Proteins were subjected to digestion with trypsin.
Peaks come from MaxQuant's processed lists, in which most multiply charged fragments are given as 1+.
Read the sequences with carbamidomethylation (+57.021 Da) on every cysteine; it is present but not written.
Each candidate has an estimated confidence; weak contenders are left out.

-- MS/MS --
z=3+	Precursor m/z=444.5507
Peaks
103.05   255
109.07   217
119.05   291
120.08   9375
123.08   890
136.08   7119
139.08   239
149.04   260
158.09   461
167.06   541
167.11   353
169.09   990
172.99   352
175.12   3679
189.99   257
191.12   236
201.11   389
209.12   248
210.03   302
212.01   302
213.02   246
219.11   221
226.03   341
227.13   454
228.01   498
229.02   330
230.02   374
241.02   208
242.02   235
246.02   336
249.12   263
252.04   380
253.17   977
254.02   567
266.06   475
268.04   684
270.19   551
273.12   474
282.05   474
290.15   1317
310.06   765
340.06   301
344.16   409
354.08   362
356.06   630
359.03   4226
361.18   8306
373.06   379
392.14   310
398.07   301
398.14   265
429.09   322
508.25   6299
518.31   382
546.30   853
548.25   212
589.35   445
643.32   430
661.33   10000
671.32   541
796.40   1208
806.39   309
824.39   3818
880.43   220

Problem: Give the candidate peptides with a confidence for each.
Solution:
1) LRFEDYFADR (99%)

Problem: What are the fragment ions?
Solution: {"120.08": "immonium F", "136.08": "immonium Y", "158.09": "y1-NH3+", "175.12": "y1+", "191.12": "int. FA-CO", "219.11": "int. FA", "253.17": "b2-NH3+", "270.19": "b2+", "273.12": "y2-NH3+", "290.15": "y2+", "344.16": "y3-NH3+", "361.18": "y3+", "392.14": "int. FED", "508.25": "y4+", "518.31": "a4+", "546.30": "b4+", "548.25": "int. RFED", "643.32": "b5-H2O+", "661.33": "b5+", "671.32": "y5+", "796.40": "a6+", "806.39": "b6-H2O+", "824.39": "b6+"}

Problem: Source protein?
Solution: E1 ubiquitin-activating enzyme (LOC104249942, A0A1U7Z1K3, Nicotiana sylvestris), residues 737 to 746 (shared; other genes: 3).

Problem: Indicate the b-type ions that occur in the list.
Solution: b2, b4, b5 and b6.